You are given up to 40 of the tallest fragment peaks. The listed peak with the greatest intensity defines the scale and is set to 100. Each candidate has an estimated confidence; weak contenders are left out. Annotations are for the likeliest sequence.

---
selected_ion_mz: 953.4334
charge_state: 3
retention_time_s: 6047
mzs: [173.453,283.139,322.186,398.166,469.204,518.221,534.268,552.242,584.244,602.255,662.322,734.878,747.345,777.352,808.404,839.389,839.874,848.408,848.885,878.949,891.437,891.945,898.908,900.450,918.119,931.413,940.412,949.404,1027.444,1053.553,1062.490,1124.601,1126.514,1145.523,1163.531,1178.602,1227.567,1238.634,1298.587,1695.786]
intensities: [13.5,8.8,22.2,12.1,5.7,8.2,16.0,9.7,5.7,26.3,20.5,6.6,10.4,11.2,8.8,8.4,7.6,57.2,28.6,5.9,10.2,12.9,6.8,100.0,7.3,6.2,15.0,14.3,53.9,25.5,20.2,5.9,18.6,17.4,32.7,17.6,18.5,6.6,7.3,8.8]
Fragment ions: 322.186 [y2+ +FR] | 534.268 [y4+ +PD] | 662.322 [y5+ +Q] | 777.352 [y6+ +D] | 940.412 [y7+ +Y] | 1027.444 [y8+ +S] | 1126.514 [y9+ +V] | 1227.567 [y10+ +T] | 1298.587 [y11+ +A] | 898.908 [y16++] | 602.255 [b5+] | 949.404 [b8+ +PSY] | 1062.490 [b9+ +I] | 1163.531 [b10+ +T] | 839.389 [y15-H2O++] | 839.874 [y15-NH3++] | 584.244 [b5-H2O+] | 1145.523 [b10-H2O+] | 283.139 [PGQ internal] | 398.166 [PGQD internal] | 469.204 [PGQDA internal]
Candidates, best first:
1) SHTFEPSYITPGQDATVSYDQPDFR (confidence 99%)
Mods: none | Formula: C127H180N32O44 | Monoisotopic mass: 2857.2831 Da | Precursor mass error: -1.7 ppm | Share of listed intensity explained: 50% | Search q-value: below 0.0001 | Species: [Clostridium] asparagiforme | Measured neutral mass: 2857.278 Da

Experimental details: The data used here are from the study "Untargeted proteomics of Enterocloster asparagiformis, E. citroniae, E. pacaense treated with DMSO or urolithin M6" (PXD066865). The sample: material: cell lysate; treatment: vehicle (DMSO); time: 4 h. enzyme=trypsin. Acquired on Orbitrap Fusion.